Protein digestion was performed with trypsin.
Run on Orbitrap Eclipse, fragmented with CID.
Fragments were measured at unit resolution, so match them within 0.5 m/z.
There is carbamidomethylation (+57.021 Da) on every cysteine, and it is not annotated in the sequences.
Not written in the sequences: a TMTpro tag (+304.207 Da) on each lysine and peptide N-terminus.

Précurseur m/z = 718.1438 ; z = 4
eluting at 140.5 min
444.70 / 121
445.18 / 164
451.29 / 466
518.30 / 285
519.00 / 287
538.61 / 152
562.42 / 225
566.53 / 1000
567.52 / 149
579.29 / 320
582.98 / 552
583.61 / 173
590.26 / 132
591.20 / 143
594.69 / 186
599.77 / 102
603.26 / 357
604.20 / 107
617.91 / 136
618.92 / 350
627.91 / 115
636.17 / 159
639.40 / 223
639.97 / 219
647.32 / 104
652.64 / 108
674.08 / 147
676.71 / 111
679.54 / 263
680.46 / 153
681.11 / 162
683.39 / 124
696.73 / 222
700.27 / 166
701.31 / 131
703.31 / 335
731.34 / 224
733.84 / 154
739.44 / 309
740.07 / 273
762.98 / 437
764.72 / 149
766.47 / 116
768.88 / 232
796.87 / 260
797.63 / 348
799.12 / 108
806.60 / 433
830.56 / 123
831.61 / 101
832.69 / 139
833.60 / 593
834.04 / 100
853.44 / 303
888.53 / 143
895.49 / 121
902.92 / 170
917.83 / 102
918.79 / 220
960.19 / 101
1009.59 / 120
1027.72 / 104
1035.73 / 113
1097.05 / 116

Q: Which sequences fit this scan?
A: TALLQGFELDPSNLGGWSLDK
Probability correct: 0.99
Other possibilities: none

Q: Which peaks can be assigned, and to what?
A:
mz,ion
451.29,y1
562.42,a3
566.53,y2
567.52,y2 iso1
679.54,y3
680.46,y3 iso1
703.31,b4
739.44,y11^2
766.47,y4
796.87,y12^2
853.44,y13^2
888.53,b6
1009.59,y6
1035.73,b7

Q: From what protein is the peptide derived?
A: Teneurin-2 (Tenm2, Q9WTS5), residues 1153 to 1173.

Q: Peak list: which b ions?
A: b4, b6 and b7.

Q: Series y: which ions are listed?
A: y1, y2, y3, y4, y6, y11, y12 and y13.